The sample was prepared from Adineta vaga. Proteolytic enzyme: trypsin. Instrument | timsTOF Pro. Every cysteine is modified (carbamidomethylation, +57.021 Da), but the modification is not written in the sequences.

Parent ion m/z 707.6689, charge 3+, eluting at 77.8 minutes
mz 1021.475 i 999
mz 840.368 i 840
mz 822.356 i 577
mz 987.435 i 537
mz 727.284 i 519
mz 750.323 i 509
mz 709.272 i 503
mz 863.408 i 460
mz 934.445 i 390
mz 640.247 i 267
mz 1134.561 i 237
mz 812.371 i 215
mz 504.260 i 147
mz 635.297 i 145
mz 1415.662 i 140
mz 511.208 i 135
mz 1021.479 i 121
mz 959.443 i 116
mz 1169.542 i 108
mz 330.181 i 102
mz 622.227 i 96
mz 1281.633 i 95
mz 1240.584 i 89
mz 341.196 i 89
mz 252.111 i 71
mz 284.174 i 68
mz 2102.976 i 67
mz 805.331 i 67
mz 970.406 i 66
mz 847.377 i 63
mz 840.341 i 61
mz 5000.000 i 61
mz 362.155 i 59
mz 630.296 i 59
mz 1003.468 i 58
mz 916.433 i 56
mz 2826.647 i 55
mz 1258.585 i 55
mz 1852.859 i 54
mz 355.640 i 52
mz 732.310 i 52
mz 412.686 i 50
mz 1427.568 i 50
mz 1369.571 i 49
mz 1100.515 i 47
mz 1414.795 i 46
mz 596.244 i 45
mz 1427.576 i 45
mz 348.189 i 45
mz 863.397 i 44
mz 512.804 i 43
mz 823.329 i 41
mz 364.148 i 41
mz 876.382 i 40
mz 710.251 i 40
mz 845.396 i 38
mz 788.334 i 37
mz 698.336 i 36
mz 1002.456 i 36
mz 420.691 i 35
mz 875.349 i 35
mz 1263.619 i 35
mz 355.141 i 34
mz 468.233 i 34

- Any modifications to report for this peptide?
  No modification to report.

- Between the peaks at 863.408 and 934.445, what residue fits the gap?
  gap=71.037; residue=alanine (A); residue mass=71.037

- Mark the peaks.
    284.174 y2 +HK
  341.196 y3 +G
  504.260 y4 +Y
  635.297 y5 +M
  750.323 y6 +D
  863.408 y7 +I
  934.445 y8 +A
  1021.479 y9 +S
  1134.561 y10 +L
  1281.633 y11 +F
  252.111 b2 +HN
  511.208 b4 +QM
  640.247 b5 +E
  727.284 b6 +S
  364.148 b6^2
  840.368 b7 +I
  420.691 b7^2
  987.435 b8 +F
  1100.515 b9 +L
  1258.585 b11 +SA
  732.310 y6-H2O
  845.396 y7-H2O
  916.433 y8-H2O
  1003.468 y9-H2O
  1263.619 y11-H2O
  1852.859 y16-NH3
  362.155 b3-H2O
  709.272 b6-H2O
  710.251 b6-NH3
  355.141 b6-H2O^2
  822.356 b7-H2O
  823.329 b7-NH3
  970.406 b8-NH3
  1169.542 b10-H2O
  1240.584 b11-H2O
  812.371 a7
  959.443 a8

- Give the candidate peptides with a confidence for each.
  HNQMESIFLSAIDMYGHK
Match confidence: firm, 99%